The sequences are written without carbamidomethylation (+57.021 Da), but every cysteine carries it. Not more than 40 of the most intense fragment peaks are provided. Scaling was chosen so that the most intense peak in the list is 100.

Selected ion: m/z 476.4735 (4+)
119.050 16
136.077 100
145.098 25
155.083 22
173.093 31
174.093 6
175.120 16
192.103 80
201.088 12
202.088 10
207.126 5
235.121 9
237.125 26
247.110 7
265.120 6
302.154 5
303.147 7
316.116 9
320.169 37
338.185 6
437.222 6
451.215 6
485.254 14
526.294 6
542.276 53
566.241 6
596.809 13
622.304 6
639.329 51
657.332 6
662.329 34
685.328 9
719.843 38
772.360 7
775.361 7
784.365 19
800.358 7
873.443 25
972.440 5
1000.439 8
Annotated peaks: 175.120 = y1 | 338.185 = y2 | 485.254 = y3 | 542.276 = y4 | 639.329 = y5 | 320.169 = y5(2+) | 873.443 = y7 | 437.222 = y7(2+) | 596.809 = y9(2+) | 662.329 = y10(2+) | 719.843 = y11(2+) | 784.365 = y12(2+) | 265.120 = b2 | 622.304 = y5-NH3 | 775.361 = y12-H2O(2+) | 247.110 = b2-H2O | 237.125 = a2 | 145.098 = TA-CO internal | 155.083 = PG internal | 173.093 = TA internal | 201.088 = AE internal | 207.126 = PH-CO internal | 235.121 = PH internal | 302.154 = PGF internal | 316.116 = AED internal | 451.215 = MYR internal | 566.241 = DMYR internal | 136.077 = immonium Y
Top hit: YTAEDMYRPHPGFYR
Posterior probability: 0.99
Modifications: none; Formula: C87H119N23O24S; Theoretical neutral mass: 1901.8519 Da; Mass error: +6.8 ppm; Protein: Voltage-dependent calcium channel gamma-5 subunit (CACNG5, Q9UF02); Species: Homo sapiens

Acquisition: The sample derives from Homo sapiens. The peptides come from proteins digested with trypsin. Frag. method: HCD.